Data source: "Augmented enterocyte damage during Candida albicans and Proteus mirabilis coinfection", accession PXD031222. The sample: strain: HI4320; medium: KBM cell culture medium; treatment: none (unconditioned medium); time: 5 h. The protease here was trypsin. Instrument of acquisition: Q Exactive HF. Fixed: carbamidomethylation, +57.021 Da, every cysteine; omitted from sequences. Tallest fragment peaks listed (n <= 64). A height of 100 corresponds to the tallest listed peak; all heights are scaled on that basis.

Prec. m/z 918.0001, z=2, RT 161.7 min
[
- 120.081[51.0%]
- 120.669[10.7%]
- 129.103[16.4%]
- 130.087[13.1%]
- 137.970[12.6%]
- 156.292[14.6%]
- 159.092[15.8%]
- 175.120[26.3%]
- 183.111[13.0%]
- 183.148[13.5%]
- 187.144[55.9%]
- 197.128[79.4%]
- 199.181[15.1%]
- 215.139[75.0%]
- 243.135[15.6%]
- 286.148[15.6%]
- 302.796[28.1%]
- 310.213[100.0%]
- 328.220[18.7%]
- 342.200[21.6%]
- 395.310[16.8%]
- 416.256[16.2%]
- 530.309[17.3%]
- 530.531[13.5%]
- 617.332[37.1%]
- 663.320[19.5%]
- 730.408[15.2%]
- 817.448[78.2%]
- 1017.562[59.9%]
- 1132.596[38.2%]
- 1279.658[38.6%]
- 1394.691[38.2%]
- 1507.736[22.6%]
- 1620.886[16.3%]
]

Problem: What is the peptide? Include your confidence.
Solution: LTLLDFDTVSLSNLQR (prob. 99%)

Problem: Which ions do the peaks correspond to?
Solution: [(175.120, "y1"), (416.256, "y3"), (530.309, "y4"), (617.332, "y5"), (730.408, "y6"), (817.448, "y7"), (1017.562, "y9"), (1132.596, "y10"), (1279.658, "y11"), (1394.691, "y12"), (1620.886, "y14"), (215.139, "b2"), (328.220, "b3"), (286.148, "y2-NH3"), (197.128, "b2-H2O"), (310.213, "b3-H2O"), (187.144, "a2"), (342.200, "int. LLD"), (120.081, "F immonium")]

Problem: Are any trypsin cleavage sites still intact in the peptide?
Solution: None were missed.